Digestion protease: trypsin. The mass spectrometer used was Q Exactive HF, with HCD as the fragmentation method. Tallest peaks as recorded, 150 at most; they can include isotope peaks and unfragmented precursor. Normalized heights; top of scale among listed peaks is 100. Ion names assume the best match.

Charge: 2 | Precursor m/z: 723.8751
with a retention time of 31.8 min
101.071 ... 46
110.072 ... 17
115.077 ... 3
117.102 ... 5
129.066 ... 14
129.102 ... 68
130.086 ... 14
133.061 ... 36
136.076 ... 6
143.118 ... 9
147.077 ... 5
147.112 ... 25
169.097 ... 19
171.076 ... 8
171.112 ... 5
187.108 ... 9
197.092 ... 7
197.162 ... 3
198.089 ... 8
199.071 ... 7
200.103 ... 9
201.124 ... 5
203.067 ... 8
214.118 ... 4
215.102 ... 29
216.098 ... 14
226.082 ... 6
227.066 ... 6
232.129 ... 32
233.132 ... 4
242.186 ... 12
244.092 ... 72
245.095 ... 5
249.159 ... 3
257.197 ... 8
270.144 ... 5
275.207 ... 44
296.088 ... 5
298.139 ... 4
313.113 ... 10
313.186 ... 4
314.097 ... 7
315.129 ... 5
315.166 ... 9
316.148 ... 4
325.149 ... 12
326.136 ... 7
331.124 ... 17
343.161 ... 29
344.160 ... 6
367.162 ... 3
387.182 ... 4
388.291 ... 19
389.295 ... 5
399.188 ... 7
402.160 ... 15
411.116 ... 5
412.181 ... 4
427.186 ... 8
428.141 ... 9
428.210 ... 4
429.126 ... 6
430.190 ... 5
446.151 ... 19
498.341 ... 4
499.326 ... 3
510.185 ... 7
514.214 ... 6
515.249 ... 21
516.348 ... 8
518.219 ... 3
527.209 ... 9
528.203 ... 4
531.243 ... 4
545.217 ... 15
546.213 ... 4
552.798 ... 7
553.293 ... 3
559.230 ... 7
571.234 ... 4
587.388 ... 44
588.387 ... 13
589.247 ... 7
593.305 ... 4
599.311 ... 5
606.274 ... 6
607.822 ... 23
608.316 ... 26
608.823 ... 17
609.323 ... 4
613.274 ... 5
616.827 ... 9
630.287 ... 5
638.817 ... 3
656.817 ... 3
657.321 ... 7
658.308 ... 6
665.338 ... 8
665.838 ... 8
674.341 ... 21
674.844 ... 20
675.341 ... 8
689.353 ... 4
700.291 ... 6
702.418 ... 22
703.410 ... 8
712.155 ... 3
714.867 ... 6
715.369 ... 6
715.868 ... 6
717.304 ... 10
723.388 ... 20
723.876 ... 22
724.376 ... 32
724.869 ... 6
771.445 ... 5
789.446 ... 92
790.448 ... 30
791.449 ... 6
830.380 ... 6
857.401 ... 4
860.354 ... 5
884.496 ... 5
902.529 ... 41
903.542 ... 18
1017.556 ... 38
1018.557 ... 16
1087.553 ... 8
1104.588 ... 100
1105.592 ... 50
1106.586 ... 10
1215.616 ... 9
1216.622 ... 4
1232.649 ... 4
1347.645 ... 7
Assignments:
- y1, 147.112
- y2, 275.207
- y3, 388.291
- y4, 516.348
- y5, 587.388
- y6, 702.418
- y7, 789.446
- y8, 902.529
- y9, 1017.556
- y10, 1104.588
- y10 2+, 552.798
- y11, 1232.649
- y11 2+, 616.827
- y12 2+, 674.341
- b2, 215.102
- b3, 343.161
- b4, 430.190
- b5, 545.217
- b6, 658.308
- b8, 860.354
- y1-H2O, 129.102
- y1-NH3, 130.086
- y2-H2O, 257.197
- y4-H2O, 498.341
- y4-NH3, 499.326
- y10-NH3, 1087.553
- y11-NH3, 1215.616
- y11-H2O 2+, 607.822
- y11-NH3 2+, 608.316
- y12-H2O 2+, 665.338
- b2-H2O, 197.092
- b3-H2O, 325.149
- b3-NH3, 326.136
- b4-H2O, 412.181
- b5-H2O, 527.209
- a2, 187.108
- a3, 315.166
- precursor-H2O 2+, 714.867
- precursor 2+, 723.876
- int(QS-H2O), 198.089
- int(AQ), 200.103
- int(IS), 201.124
- int(SD), 203.067
- int(QS), 216.098
- int(IK), 242.186
- int(N(deam)Q), 244.092
- int(SDI-H2O), 298.139
- int(N(deam)QS-H2O), 313.113
- int(AQI), 313.186
- int(DAQ), 315.129
- int(SDI), 316.148
- int(N(deam)QS), 331.124
- int(SDAQ), 402.160
- int(DAQI), 428.210
- int(N(deam)QSD), 446.151
- imm(Q), 101.071
- int(N(deam)Q) isotope, 245.095
- y3 isotope, 389.295
- y5 isotope, 588.387
- y11-NH3 2+ isotope, 608.823
- y11-NH3 2+ 2nd isotope, 609.323
- y12-H2O 2+ isotope, 665.838
- y12 2+ isotope, 674.844
- y12 2+ 2nd isotope, 675.341
- precursor-H2O 2+ isotope, 715.369
- precursor-H2O 2+ 2nd isotope, 715.868
- precursor 2+ isotope, 724.376
- y7 isotope, 790.448
- y7 2nd isotope, 791.449
- y9 isotope, 1018.557
- y10 isotope, 1105.592
- y10 2nd isotope, 1106.586
- y11-NH3 isotope, 1216.622
Likeliest peptide: VN(deam)QSDISDAQIKK (almost certain)
Modifications: deamidation on N2
Molecular formula: C60H103N17O24
Theoretical neutral mass: 1445.7362 Da
Precursor error: -0.4 ppm
Explained intensity: 74%
Bonds covered: 12 of 12
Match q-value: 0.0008
Precursor neutral mass: 1445.736 Da
Order taken from the database: none